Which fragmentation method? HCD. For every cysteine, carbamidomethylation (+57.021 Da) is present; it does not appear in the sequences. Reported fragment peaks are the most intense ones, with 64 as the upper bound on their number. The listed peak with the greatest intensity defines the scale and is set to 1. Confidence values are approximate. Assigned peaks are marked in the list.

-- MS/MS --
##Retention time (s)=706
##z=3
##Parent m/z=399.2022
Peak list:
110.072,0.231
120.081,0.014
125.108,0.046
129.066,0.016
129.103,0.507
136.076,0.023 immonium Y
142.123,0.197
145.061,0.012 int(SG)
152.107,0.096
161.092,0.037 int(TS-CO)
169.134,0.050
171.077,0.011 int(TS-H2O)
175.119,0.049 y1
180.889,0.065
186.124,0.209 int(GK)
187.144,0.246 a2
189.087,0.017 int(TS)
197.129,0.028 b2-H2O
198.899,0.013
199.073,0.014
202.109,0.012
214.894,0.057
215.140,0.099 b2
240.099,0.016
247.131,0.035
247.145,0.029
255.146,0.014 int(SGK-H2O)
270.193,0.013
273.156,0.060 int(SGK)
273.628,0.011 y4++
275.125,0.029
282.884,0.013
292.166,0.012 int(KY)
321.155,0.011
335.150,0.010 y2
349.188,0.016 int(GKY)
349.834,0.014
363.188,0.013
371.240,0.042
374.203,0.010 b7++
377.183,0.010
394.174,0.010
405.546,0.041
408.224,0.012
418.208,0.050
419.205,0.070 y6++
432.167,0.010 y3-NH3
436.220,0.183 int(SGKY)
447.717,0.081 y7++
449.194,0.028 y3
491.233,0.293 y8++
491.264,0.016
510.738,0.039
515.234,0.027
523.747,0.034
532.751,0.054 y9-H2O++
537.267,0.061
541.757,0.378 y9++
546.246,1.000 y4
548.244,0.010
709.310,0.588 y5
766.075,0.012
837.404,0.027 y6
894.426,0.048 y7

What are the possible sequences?
LTSGKYPNCR (0.99)